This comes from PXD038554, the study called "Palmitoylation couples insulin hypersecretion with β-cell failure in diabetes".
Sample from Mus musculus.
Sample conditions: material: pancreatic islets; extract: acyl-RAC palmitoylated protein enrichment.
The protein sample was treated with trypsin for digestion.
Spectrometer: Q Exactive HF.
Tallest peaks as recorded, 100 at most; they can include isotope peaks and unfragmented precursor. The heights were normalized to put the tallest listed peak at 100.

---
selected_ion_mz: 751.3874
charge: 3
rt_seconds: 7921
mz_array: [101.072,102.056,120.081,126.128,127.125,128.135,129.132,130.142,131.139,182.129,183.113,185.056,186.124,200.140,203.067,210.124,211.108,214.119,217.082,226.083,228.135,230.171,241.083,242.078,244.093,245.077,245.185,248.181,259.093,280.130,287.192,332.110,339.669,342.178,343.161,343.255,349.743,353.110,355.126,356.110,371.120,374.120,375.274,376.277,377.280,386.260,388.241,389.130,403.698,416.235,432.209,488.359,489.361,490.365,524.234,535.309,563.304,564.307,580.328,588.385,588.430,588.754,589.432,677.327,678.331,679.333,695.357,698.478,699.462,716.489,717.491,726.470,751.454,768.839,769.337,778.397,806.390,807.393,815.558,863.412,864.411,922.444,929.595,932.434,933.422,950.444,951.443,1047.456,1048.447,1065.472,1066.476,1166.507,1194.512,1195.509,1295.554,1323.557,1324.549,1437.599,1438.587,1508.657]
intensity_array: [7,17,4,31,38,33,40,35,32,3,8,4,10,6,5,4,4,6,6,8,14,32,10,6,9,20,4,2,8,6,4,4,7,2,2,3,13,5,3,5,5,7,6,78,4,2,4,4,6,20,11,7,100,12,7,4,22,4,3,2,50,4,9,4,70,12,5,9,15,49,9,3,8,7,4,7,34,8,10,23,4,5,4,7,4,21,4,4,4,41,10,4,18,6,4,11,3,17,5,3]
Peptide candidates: {"(+229.16)-GEFDQGSDEENVQVLK(+229.16)": "firm, 99%"}
Monoisotopic mass: 2251.1374 Da | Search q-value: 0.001 | Source protein: Chymotrypsinogen B (Ctrb1, Q9CR35) | Peptide ends: one end was not made by the enzyme
Peak assignments: imm Q 101.072, imm E 102.056, imm F 120.081, reporter ion 126.128, reporter ion 127.125, reporter ion 128.135, reporter ion 129.132, reporter ion 130.142, reporter ion 131.139, int SD-H2O 185.056, int NV-CO 186.124, int VQ-CO 200.140, int SD 203.067, int NV 214.119, int DE-CO 217.082, int VQ 228.135, cleaved tag 230.171, int EE-H2O 241.083, int DQ 244.093, int DE 245.077, y2++ 245.185, int EE 259.093, b1+ 287.192, int SDE 332.110, int NVQ 342.178, int ENV 343.161, int DEE-H2O 356.110, int DEE 374.120, y1+ 376.277, y1+ isotope 377.280, a2+ 388.241, int GSDE 389.130, b2+ 416.235, y2+ 489.361, y2+ isotope 490.365, a3+ 535.309, b3+ 563.304, b3+ isotope 564.307, y3+ 588.430, y3+ isotope 589.432, b4+ 678.331, b4+ isotope 679.333, y4-H2O+ 698.478, y4-NH3+ 699.462, y4+ 716.489, y4+ isotope 717.491, a5+ 778.397, b5+ 806.390, b5+ isotope 807.393, y5+ 815.558, b6+ 863.412, b6+ isotope 864.411, a7+ 922.444, y6+ 929.595, b7-H2O+ 932.434, b7-NH3+ 933.422, b7+ 950.444, b7+ isotope 951.443, b8-H2O+ 1047.456, b8+ 1065.472, b8+ isotope 1066.476, b9+ 1194.512, b9+ isotope 1195.509, a10+ 1295.554, b10+ 1323.557, b10+ isotope 1324.549, b11+ 1437.599